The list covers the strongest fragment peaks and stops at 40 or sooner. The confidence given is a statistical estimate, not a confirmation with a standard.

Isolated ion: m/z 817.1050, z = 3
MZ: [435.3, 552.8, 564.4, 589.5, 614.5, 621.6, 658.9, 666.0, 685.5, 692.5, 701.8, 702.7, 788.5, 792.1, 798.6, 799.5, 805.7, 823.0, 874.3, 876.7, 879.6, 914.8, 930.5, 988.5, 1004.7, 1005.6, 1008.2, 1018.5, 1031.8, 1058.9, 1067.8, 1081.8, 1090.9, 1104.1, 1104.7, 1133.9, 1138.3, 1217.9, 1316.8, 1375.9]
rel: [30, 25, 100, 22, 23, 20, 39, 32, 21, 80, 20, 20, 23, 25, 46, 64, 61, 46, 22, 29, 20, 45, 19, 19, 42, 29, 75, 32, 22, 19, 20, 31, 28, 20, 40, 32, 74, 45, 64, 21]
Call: (cam)-LVSADAIDYVLVEQAIQEFIR [about even, 55%]
Assignments: 564.4 -> y4, 692.5 -> y5, 1008.2 -> b18 2+, 1138.3 -> b20 2+, 1316.8 -> b12, 805.7 -> y6, 823.0 -> b15 2+, 1217.9 -> b11, 1004.7 -> y8, 1104.7 -> b10, 658.9 -> b12 2+, 1133.9 -> y9, 1081.8 -> b19 2+, 435.3 -> y3, 876.7 -> y7, 1090.9 -> y19 2+, 552.8 -> b10 2+, 788.5 -> y6-NH3, 614.5 -> b6, 879.6 -> b16 2+

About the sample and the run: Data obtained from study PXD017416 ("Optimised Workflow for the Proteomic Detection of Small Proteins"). In terms of species, the sample is from Bacillus subtilis subsp. subtilis str. 168. Recorded for this sample: strain: 168 trp+; material: cells; extract: trypsin digest; method: LTQ Orbitrap Elite, CID. Protease: trypsin. Fragmentation: CID. Low-resolution MS/MS; allow 0.5 m/z on fragment masses.